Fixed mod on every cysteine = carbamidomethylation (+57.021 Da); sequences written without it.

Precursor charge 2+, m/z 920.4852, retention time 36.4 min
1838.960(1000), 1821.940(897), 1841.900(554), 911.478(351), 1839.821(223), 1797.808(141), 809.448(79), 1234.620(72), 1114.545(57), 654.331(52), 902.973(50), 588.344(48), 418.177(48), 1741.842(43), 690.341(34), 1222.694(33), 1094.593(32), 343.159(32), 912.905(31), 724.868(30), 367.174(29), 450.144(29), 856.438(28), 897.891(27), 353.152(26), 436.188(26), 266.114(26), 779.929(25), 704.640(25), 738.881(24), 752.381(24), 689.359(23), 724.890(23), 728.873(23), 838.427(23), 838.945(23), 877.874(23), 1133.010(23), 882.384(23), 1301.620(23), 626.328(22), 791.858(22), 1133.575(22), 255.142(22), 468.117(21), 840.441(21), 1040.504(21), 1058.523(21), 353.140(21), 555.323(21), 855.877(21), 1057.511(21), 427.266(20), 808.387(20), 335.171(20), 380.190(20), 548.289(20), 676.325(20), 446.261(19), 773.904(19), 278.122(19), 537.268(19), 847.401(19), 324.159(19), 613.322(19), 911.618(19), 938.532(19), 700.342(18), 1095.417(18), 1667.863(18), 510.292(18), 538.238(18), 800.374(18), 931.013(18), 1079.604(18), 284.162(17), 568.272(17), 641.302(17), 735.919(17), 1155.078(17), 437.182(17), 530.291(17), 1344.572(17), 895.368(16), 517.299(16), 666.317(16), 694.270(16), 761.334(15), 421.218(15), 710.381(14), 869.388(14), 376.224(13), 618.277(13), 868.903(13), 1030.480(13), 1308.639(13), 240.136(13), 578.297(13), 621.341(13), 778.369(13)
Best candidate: QPGSTFKPFVYAAAVEK (high)
Mods: none
Calculated monoisotopic mass: 1838.9567 Da
Mass error: -0.5 ppm
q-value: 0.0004
Protein: Multimodular transpeptidase-transglycosylase PbpC (pbpC, A0A0H3CES2)
Residues: 436-452
Taxon: Caulobacter vibrioides
Neutral mass: 1838.956 Da
Residues the ladder does not order: Q1-F6, P8-Y11, A14-K17
Fragment annotation: p-H2O²⁺ (911.478); b11-H2O (1234.620); y6 (588.344); y11 (1222.694); y10 (1094.593); b14-NH3²⁺ (724.868); b3-NH3 (266.114); b16-H2O²⁺ (838.427); a3 (255.142); b4-NH3 (353.140); y4 (446.261); b15-H2O²⁺ (773.904); y5 (517.299); b6 (618.277)

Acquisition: The sample was prepared from Caulobacter vibrioides NA1000. Sample details: strain: NA1000; material: whole cells. Enzyme: trypsin. Run on timsTOF Pro.